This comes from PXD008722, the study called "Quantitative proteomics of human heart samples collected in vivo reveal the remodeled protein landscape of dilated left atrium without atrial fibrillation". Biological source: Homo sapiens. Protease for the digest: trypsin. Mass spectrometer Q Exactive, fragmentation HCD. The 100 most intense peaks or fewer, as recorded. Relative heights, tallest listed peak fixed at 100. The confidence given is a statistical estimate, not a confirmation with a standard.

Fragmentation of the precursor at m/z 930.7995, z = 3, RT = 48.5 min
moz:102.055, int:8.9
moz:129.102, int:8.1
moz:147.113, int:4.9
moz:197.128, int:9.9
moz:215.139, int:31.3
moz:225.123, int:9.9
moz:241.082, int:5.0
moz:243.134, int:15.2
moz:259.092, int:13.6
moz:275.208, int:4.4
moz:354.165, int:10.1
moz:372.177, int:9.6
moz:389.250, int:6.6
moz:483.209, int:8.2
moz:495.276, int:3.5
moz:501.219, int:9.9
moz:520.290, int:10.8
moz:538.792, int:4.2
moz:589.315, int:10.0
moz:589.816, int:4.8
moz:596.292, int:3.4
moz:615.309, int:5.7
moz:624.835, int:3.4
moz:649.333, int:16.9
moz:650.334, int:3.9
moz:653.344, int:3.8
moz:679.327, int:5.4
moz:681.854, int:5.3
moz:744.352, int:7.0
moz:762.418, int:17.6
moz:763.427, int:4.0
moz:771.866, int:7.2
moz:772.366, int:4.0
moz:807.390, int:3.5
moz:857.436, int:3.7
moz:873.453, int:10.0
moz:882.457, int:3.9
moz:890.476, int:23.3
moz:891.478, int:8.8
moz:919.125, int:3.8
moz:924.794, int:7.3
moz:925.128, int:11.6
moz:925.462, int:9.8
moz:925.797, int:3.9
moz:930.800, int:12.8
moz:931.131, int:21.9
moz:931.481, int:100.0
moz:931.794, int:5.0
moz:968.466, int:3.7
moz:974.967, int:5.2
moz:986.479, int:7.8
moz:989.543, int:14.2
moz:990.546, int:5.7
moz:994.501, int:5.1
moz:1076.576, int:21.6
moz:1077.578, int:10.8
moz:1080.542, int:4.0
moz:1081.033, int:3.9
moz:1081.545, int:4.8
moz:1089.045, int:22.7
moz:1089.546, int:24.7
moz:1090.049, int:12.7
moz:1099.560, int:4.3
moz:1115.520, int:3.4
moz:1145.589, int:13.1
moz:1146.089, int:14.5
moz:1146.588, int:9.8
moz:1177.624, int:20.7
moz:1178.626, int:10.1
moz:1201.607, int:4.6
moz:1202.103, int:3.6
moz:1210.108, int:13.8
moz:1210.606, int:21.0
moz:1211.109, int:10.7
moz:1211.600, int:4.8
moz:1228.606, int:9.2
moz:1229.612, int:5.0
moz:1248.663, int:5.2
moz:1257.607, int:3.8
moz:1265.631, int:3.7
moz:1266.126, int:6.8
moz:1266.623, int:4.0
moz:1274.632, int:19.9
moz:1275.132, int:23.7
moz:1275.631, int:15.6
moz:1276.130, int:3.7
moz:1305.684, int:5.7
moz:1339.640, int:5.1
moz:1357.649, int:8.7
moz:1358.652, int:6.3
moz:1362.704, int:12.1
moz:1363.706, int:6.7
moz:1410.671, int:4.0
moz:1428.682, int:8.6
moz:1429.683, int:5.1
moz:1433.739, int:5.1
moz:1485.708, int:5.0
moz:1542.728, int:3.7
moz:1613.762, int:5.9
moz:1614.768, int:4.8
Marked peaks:
- y1, 147.11
- y2, 275.21
- y3, 389.25
- y4, 520.29
- y5, 649.33
- y6, 762.42
- y7, 890.48
- y8, 989.54
- y8 2+, 495.28
- y9, 1076.58
- y9 2+, 538.79
- y10, 1177.62
- y10 2+, 589.32
- y11, 1248.66
- y11 2+, 624.84
- y12, 1305.68
- y12 2+, 653.34
- y13, 1362.70
- y13 2+, 681.85
- y14, 1433.74
- y20 2+, 1089.05
- y21 2+, 1145.59
- y22 2+, 1210.11
- y23 2+, 1274.63
- b2, 243.13
- b3, 372.18
- b4, 501.22
- b8, 986.48
- b9, 1099.56
- b10, 1228.61
- b11, 1357.65
- b11 2+, 679.33
- b12, 1428.68
- b13, 1485.71
- b14, 1542.73
- b14 2+, 771.87
- b15, 1613.76
- b15 2+, 807.39
- y1-H2O, 129.10
- y7-NH3, 873.45
- y22-NH3 2+, 1201.61
- y23-H2O 2+, 1265.63
- y23-NH3 2+, 1266.13
- b2-H2O, 225.12
- b3-H2O, 354.17
- b4-H2O, 483.21
- b5-H2O, 596.29
- b8-H2O, 968.47
- b11-H2O, 1339.64
- b12-H2O, 1410.67
- a1, 102.06
- a2, 215.14
- parent-H2O 3+, 924.79
- parent 3+, 930.80
- int(EE-H2O), 241.08
- int(EE), 259.09
- y10 2+ 13C, 589.82
- y5 13C, 650.33
- y6 13C, 763.43
- b14 2+ 13C, 772.37
- y7 13C, 891.48
- parent-H2O 3+ 13C, 925.13
- parent-H2O 3+ 13C2, 925.46
- parent-H2O 3+ 13C3, 925.80
- parent 3+ 13C, 931.13
- y8 13C, 990.55
- y9 13C, 1077.58
- y20 2+ 13C, 1089.55
- y20 2+ 13C2, 1090.05
- y21 2+ 13C, 1146.09
- y21 2+ 13C2, 1146.59
- y10 13C, 1178.63
- y22-NH3 2+ 13C, 1202.10
- y22 2+ 13C, 1210.61
- y22 2+ 13C2, 1211.11
- y22 2+ 13C3, 1211.60
- b10 13C, 1229.61
- y23-NH3 2+ 13C, 1266.62
- y23 2+ 13C, 1275.13
- y23 2+ 13C2, 1275.63
- y23 2+ 13C3, 1276.13
- b11 13C, 1358.65
- y13 13C, 1363.71
- b12 13C, 1429.68
- b15 13C, 1614.77
Peptide call: ELEEISERLEEAGGATSVQIEMNKK
Confidence in the match: 99%
Modifications: none
Chemical formula: C116H196N32O45S
Calculated mass: 2789.3753 Da
Precursor error: +0.5 ppm
Bonds covered: 21 of 24
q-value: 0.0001
Residues the ladder does not order: E1-L2, S6-R8